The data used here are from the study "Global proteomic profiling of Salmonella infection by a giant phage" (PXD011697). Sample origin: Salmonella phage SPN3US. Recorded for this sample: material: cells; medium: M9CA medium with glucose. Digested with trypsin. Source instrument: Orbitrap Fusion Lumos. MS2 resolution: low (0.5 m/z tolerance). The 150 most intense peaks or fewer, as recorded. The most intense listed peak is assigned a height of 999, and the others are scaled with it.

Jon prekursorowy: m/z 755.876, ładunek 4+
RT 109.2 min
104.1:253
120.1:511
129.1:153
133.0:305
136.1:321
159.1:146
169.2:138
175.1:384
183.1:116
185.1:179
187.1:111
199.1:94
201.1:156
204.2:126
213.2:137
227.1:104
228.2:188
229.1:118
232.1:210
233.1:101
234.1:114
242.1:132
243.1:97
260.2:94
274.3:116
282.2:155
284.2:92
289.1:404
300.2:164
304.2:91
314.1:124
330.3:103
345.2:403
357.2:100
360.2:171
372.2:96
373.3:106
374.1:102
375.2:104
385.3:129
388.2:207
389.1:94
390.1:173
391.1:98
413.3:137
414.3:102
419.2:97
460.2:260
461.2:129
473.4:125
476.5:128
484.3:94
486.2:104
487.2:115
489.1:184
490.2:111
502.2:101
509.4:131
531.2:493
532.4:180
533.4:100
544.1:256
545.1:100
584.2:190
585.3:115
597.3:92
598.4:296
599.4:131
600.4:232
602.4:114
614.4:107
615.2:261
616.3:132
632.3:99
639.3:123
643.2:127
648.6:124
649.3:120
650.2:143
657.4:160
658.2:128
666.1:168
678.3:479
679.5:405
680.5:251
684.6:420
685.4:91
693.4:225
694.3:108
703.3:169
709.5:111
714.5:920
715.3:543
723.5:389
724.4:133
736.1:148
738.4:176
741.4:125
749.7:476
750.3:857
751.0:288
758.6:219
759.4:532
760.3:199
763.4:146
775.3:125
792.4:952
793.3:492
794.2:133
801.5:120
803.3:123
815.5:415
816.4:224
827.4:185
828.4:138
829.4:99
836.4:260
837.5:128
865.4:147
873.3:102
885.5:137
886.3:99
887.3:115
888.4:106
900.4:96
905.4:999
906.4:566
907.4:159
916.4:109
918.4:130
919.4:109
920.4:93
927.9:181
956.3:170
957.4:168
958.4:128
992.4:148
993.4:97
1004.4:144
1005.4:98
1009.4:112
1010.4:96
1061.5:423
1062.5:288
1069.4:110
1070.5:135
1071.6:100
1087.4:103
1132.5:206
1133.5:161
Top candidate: MPALMAGHSLGEYSALVC[Carbamidomethyl]AGVINFADAVR (very strong)
Modifications: carbamidomethylation on C18
Elemental formula: C132H210N36O39S3
Calculated monoisotopic mass: 3019.4718 Da
Explained intensity: 36%
Bond coverage: 16 of 28
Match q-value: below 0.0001
Precursor neutral mass: 3019.475 Da
Order not fixed by the main ion series: M1-A3, G7-L10, G11-S14, A15-L16, V17-C18, G20-V21, A27-V28
Ion assignments: y8 = 905.4, y7 = 792.4, b14-H2O²⁺ = 714.5, y8 M+1 = 906.4, immonium F = 120.1, y5 = 531.2, y7 M+1 = 793.3, y6 = 678.3, y10 = 1061.5, b16²⁺ = 815.5, y3 = 345.2, b14²⁺ = 723.5, y1 = 175.1, immonium Y = 136.1, y10 M+1 = 1062.5, b6 = 615.2, y4 = 460.2, b5 = 544.1, immonium M = 104.1, y11 = 1132.5, y5 M+1 = 532.4, b3 = 300.2, y11 M+1 = 1133.5, a2 = 201.1, b4 = 413.3, b6 M+1 = 616.3, y7-NH3 = 775.3, b10 = 1009.4, b5 M+1 = 545.1, b6-H2O = 597.3